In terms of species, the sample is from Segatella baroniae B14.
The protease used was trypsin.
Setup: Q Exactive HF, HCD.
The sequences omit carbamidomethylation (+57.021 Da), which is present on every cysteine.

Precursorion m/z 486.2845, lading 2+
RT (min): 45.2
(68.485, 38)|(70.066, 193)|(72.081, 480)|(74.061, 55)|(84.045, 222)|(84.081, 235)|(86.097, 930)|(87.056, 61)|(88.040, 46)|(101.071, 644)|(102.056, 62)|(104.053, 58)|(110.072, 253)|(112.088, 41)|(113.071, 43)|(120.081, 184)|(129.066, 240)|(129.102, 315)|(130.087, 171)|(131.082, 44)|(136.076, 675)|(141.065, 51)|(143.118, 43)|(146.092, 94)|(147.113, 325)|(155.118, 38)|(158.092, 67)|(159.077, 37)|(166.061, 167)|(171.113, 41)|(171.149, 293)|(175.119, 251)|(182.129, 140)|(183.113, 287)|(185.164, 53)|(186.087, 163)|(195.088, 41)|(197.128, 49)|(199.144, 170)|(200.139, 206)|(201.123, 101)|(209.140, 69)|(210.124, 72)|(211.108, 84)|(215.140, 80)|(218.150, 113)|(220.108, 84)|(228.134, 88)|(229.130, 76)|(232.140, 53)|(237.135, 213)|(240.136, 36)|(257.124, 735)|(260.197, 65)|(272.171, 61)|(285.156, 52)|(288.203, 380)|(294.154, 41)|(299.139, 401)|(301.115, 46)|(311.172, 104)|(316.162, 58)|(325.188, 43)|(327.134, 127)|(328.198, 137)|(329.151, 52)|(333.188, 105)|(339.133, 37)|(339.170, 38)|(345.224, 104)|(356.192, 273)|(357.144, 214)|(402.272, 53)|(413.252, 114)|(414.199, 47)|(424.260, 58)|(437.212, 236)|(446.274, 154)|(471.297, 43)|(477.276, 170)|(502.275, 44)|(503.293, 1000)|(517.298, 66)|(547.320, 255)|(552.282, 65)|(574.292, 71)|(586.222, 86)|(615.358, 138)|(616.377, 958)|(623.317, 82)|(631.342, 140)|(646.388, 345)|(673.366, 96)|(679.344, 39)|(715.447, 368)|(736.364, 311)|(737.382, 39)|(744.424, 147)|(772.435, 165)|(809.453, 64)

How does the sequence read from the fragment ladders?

Precursor record: m/z 486.2845 | charge 2+ | neutral mass 970.554 Da.

From a start of water plus a proton (19.018), the y ions read from the C-terminal end:
y1 175.119: +156.101 = R
y2 232.140: +57.021 = G
y3 333.188: +101.048 = T
y4 446.274: +113.086 = L/I
y5 503.293: +57.019 = G
y6 616.377: +113.084 = L/I
y7 715.447: +99.070 = V
Last y ion to whole peptide (MH+): 256.11 = tentatively Q + Q

Reading from the N-terminal end, the b series starts at a proton (1.007):
b 129.066: +128.059 = a gap (could be Q, or A + G, in either order)
b 257.124: +128.058 = Q
b 356.192: +99.068 = V

From these steps alone: [128.059 Da]QVLGLTGR. L is written for L/I.

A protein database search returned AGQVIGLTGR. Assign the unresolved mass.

AG weighs 128.059, for the gap of 128.059.
The whole peptide comes to 970.556 Da, against 970.554 measured.

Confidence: near certain, 99%
Fragment annotation: Imm-V 72.081; Imm-T 74.061; Imm-Q-NH3 84.045; Imm-L/I 86.097; a2 101.071; Imm-R-NH3 112.088; b2 129.066; y1-NH3 158.092; y1 175.119; a3 229.130; y2 232.140; b3 257.124; internal GQV 285.156; y3-NH3 316.162; a4 328.198; y3 333.188; b4-NH3 339.170; b4 356.192; y8-H2O²⁺ 413.252; y4 446.274; prec-H2O²⁺ 477.276; y5 503.293; y6 616.377; y7 715.447